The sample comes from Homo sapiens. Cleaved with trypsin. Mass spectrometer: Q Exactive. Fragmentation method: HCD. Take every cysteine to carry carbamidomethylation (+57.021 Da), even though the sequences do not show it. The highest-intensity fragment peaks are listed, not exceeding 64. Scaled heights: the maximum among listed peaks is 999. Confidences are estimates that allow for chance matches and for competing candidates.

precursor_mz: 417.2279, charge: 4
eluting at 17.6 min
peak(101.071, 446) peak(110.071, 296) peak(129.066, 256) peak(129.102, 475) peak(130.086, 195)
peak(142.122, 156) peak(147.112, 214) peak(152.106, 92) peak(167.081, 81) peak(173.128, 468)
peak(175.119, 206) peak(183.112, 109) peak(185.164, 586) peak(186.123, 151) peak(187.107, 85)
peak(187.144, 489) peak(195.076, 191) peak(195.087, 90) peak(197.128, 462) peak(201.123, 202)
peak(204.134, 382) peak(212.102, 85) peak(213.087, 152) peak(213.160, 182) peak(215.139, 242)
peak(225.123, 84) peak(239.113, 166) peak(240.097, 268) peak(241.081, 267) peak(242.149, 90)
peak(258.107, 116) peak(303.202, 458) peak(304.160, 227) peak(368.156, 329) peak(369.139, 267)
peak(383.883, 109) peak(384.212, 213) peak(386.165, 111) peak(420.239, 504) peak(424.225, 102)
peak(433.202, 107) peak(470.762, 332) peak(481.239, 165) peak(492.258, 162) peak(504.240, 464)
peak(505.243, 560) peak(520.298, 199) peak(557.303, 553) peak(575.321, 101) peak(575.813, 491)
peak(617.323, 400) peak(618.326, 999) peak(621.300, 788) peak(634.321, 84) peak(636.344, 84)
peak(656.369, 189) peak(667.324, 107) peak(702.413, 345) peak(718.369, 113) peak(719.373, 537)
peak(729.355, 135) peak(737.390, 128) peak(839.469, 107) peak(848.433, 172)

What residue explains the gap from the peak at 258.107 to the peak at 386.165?
Observed difference: 128.058. Matching residue: glutamine (Q). Residue mass: 128.059.

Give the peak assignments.
101.071,a1
110.071,imm. H
129.102,y1-H2O
130.086,y1-NH3
147.112,y1
152.106,y3(2+)
186.123,y2-H2O
187.107,y2-NH3
204.134,y2
240.097,b2-H2O
241.081,b2-NH3
258.107,b2
303.202,y3
368.156,b3-H2O
369.139,b3-NH3
386.165,b3
420.239,y8(2+)
470.762,y9(2+)
481.239,b4-H2O
520.298,y10(2+)
575.321,y11-H2O(2+)
575.813,y11-NH3(2+)
702.413,y7
839.469,y8

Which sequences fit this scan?
QEQIQVTHGKVDVGK
Confidence in the match: 0.99
Not ruled out: n/a